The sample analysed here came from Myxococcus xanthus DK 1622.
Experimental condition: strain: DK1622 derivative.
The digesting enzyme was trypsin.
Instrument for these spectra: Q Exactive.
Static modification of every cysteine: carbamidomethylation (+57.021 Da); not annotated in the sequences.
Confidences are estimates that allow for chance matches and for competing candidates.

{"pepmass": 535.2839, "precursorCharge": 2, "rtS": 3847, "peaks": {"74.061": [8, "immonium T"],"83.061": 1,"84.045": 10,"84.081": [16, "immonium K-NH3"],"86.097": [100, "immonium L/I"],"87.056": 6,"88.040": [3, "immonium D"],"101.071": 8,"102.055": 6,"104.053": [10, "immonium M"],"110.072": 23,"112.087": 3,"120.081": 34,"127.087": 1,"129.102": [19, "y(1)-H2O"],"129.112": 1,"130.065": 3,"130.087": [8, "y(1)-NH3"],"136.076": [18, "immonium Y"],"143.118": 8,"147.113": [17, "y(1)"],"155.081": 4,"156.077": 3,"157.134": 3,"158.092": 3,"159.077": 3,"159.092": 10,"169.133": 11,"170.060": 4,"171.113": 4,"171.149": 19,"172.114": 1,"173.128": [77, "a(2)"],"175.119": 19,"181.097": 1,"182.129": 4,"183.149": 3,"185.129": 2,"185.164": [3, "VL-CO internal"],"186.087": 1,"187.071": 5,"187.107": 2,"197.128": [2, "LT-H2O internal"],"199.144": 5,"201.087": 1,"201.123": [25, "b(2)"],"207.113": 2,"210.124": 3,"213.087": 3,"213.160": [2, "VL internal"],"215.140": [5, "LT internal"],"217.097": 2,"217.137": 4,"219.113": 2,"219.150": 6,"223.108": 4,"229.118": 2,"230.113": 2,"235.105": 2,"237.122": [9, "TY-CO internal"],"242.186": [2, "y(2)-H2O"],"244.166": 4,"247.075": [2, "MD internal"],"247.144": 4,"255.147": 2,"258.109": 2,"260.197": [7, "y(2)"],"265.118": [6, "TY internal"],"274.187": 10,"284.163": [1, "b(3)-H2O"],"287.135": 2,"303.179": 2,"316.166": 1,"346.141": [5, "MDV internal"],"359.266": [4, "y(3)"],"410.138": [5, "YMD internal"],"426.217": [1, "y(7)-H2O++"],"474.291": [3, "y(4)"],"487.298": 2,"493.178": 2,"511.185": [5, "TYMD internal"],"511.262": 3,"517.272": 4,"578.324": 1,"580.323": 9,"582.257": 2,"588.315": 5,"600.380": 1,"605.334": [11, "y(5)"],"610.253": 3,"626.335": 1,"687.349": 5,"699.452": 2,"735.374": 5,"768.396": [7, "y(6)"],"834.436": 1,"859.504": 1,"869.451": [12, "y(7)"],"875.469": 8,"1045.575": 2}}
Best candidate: SLTYMDVLK (firm)
PTMs: none | Elemental formula: C48H80N10O15S | Precursor mass error: +0.7 ppm | Intensity explained: 54% | Bonds covered: 7 of 8 | Source protein: Uridylate kinase (pyrH, Q1D1I1) | Protein positions: 188-196 | Organism: Myxococcus xanthus | Precursor neutral mass: 1068.553 Da | Order not fixed by the main ion series: S1-L2